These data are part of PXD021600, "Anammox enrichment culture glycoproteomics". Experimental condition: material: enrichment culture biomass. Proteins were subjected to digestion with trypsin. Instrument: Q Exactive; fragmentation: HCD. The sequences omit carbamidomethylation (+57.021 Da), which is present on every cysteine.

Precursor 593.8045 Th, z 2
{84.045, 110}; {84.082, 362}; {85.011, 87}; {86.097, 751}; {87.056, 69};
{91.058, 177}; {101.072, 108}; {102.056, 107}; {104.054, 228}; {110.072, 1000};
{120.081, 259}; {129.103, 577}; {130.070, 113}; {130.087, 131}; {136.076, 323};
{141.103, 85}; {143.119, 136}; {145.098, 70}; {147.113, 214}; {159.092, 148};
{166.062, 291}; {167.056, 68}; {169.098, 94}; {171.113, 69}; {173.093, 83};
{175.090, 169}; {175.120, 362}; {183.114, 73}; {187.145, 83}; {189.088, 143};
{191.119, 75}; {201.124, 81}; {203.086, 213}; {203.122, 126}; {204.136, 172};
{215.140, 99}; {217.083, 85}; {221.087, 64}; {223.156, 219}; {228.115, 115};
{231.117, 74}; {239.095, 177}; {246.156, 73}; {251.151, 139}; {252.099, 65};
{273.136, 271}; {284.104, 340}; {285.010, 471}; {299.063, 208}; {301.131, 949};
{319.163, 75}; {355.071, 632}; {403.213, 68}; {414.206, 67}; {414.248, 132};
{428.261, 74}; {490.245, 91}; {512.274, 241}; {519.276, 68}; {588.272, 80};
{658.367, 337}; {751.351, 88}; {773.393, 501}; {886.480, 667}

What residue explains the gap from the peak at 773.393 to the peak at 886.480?
The gap comes to 113.087. The residue that fits is leucine or isoleucine (L/I), residue mass 113.084.

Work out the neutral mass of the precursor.
1185.594 Da. Working: subtract the proton mass 1.00728 from the m/z, then multiply by 2.

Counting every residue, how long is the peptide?
10 amino acid residues.

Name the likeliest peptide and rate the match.
YHIDNQGIAR - 99%

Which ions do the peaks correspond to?
110.072 [imm. H]; 301.131 [b2+]; 86.097 [imm. L/I]; 886.480 [y8+]; 773.393 [y7+]; 175.120 [y1+]; 658.367 [y6+]; 136.076 [imm. Y]; 273.136 [a2+]; 512.274 [y9++]; 223.156 [HI-CO internal]; 251.151 [HI internal]; 143.119 [GI-CO internal]; 84.045 [imm. Q-NH3]; 101.072 [imm. Q]; 246.156 [y2+]; 171.113 [GI internal]; 87.056 [imm. N]

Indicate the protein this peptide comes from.
Exported protein (KsCSTR_48640, Q1PVP1, Kuenenia stuttgartiensis), residues 139 to 148.

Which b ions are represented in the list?
b2.

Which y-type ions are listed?
y1, y2, y6, y7, y8 and y9.

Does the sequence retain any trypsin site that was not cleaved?
It has none.